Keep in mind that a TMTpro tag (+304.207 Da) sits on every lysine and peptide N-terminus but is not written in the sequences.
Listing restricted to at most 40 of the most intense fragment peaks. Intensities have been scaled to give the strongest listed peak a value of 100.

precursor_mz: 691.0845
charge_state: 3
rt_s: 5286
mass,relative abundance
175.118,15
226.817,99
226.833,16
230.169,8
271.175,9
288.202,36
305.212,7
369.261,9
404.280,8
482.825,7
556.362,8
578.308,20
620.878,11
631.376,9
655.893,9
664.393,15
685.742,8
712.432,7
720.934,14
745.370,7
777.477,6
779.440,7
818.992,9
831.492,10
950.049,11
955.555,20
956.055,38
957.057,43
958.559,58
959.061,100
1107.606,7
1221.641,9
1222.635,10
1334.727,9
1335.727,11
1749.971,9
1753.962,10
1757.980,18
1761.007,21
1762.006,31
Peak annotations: 175.118: y1, 271.175: y2-NH3, 288.202: y2, 305.212: intact tag, 369.261: b1²⁺, 482.825: b3²⁺, 556.362: b4²⁺, 620.878: b5²⁺, 631.376: y5, 664.393: b6²⁺, 712.432: b7-NH3²⁺, 720.934: b7²⁺, 777.477: b8²⁺, 818.992: b9-H2O²⁺, 831.492: y7, 1107.606: y9, 1221.641: y10, 1222.635: y10 13C, 1334.727: y11, 1335.727: y11 13C
Candidates:
1. KLNFESILTELR, probability 0.99
Modifications: only the fixed ones; Calculated mass: 2070.2334 Da; Error: -0.8 ppm; Intensity explained: 29%; Bond coverage: 10 of 11

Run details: Protein digestion was performed with trypsin. Data acquired on Orbitrap Fusion Lumos.